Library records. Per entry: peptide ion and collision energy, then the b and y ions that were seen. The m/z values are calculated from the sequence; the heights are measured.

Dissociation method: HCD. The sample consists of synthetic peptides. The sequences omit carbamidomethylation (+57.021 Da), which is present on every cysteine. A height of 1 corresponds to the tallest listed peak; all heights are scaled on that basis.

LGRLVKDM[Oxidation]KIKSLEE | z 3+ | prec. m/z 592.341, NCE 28
497.2679   1.00 y8++
782.4883   1.00 b7
749.9605   0.67 b13++
814.4818   0.67 b14++
465.2655   0.33 b8++
529.3130   0.33 b9++

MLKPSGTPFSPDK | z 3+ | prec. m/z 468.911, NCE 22
345.6765   1.00 y6++
690.3457   0.37 y6
715.3807   0.22 b7
358.1940   0.19 b7++
580.8010   0.17 y11++
637.3430   0.11 y12++
593.2930   0.10 y5
446.2245   0.09 y4
245.1318   0.07 b2
359.1925   0.05 y3
614.3331   0.05 b6
147.1128   0.03 y1
406.7204   0.03 b8++
516.7535   0.03 y10++
396.2003   0.02 y7++
572.2970   0.02 b11++
1032.4996   0.02 y10

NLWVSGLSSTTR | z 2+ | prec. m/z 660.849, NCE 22
414.2136   1.00 b3
808.4159   1.00 y8
907.4843   0.78 y9
228.1343   0.51 b2
1093.5636   0.50 y10
547.2855   0.47 y10++
513.2820   0.38 b4
721.3839   0.33 y7
551.2784   0.24 y5
464.2463   0.12 y4
600.3140   0.11 b5
664.3624   0.08 y6
770.4196   0.06 b7
377.2143   0.03 y3
603.8275   0.03 y11++
857.4516   0.03 b8
175.1190   0.02 y1
276.1666   0.02 y2
657.3355   0.02 b6

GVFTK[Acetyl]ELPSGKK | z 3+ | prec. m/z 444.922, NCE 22
588.8348   1.00 y10++
515.3006   0.15 y9++
157.0972   0.10 b2
516.3140   0.10 y5
464.7767   0.05 y8++
258.6606   0.04 y5++
704.3614   0.02 b6
758.4407   0.02 y7
629.3981   0.01 y6
928.5462   0.01 y8

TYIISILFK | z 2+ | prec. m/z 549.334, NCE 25
833.5495   1.00 y7
265.1183   0.85 b2
720.4655   0.56 y6
607.3813   0.26 y5
378.2024   0.20 b3
417.2784   0.06 y7++
294.1812   0.05 y2
407.2653   0.04 y3
498.8101   0.03 y8++
520.3494   0.03 y4
996.6129   0.03 y8
147.1128   0.02 y1
491.2864   0.02 b4

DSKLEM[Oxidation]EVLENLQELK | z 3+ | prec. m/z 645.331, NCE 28
873.4677   1.00 y7
986.5517   0.97 y8
849.3658   0.92 b7
425.1866   0.66 b7++
948.4343   0.64 b8
744.4250   0.62 y6
474.7208   0.35 b8++
517.2980   0.35 y4
147.1128   0.31 y1
389.2395   0.25 y3
260.1969   0.20 y2
630.3821   0.20 y5
493.7795   0.19 y8++
720.3232   0.17 b6
1061.5183   0.14 b9
709.3476   0.12 b12++
360.6653   0.11 b6++
531.2628   0.09 b9++
595.7841   0.09 b10++
444.2453   0.08 b4
652.8055   0.08 b11++
837.8982   0.08 b14++
203.0663   0.06 b2
437.2375   0.06 y7++
1085.6201   0.06 y9
331.1612   0.05 b3
1190.5609   0.04 b10
372.7162   0.02 y6++